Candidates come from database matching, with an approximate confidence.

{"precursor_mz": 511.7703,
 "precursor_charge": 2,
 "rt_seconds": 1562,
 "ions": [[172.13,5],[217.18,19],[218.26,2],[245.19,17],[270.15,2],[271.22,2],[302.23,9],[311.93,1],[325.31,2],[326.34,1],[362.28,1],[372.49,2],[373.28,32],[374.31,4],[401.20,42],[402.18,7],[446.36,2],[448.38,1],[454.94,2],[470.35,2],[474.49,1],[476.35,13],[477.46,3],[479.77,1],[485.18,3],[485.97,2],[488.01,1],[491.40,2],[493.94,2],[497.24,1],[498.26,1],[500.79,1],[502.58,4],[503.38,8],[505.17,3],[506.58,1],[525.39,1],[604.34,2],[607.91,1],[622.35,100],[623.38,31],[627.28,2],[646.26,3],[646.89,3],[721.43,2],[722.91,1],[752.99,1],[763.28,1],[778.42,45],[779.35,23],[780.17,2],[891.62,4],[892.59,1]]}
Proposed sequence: MLGVPYSQK
Assignment confidence: confident, 99%
Mods: none; Precursor error: -0.6 ppm; Matched intensity: 78%; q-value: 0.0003; Order taken from the database: P5-K9
Ions assigned: 622.35: y5, 778.42: y7, 891.62: y8, 245.19: b2, 302.23: b3, 401.20: b4, 217.18: a2, 373.28: a4, 402.18: b4 isotope, 623.38: y5 isotope, 779.35: y7 isotope, 892.59: y8 isotope

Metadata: Sample organism: Eubacterium limosum. The sample: strain: ATCC 8486; genome: CP019962.1; material: cells; treatment: gamma-butyrobetaine as growth substrate; dose: 50 mM; medium: defined anaerobic low salt medium. Proteins were proteolysed with trypsin. MS/MS acquired on Orbitrap Fusion. Fragment m/z values are accurate only to about 0.5.